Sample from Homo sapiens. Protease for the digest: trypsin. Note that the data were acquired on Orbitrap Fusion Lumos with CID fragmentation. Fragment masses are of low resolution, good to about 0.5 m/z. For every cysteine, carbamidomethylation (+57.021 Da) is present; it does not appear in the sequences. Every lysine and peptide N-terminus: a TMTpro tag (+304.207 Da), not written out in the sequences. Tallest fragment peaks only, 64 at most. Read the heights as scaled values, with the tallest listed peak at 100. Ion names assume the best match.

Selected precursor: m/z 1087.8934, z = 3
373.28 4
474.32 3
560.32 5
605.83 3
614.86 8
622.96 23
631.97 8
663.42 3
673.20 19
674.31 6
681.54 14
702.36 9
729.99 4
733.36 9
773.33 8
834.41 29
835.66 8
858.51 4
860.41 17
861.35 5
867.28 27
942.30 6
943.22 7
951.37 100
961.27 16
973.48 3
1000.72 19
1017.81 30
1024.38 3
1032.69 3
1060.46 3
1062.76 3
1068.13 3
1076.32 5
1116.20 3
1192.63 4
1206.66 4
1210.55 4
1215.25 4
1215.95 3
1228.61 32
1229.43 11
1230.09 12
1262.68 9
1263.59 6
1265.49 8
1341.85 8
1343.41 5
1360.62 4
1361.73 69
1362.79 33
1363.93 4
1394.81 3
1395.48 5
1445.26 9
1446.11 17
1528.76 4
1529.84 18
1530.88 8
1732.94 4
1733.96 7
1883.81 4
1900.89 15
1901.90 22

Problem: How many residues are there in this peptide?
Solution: Its length is 28 residues.

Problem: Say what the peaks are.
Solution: 373.28 (y3); 474.32 (y4); 702.36 (y6); 773.33 (y7); 860.41 (y8); 973.48 (y9); 1060.46 (y10); 1228.61 (y12); 614.86 (y12(2+)); 1732.94 (y16); 867.28 (y16(2+)); 1900.89 (y18); 951.37 (y18(2+)); 1000.72 (y19(2+)); 733.36 (b4); 834.41 (b5); 1262.68 (b9); 1361.73 (b10); 681.54 (b10(2+)); 1529.84 (b12); 961.27 (b15(2+)); 1017.81 (b16(2+)); 1394.81 (b24(2+)); 1445.26 (b25(2+)); 1210.55 (y12-H2O); 1192.63 (b20-H2O(2+)); 861.35 (y8+i); 1229.43 (y12+i); 1263.59 (b9+i); 1362.79 (b10+i); 1530.88 (b12+i)

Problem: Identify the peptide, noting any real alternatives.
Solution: NQGETPTTEVPAPFFLPASLSANNTPTR
Posterior probability: 99%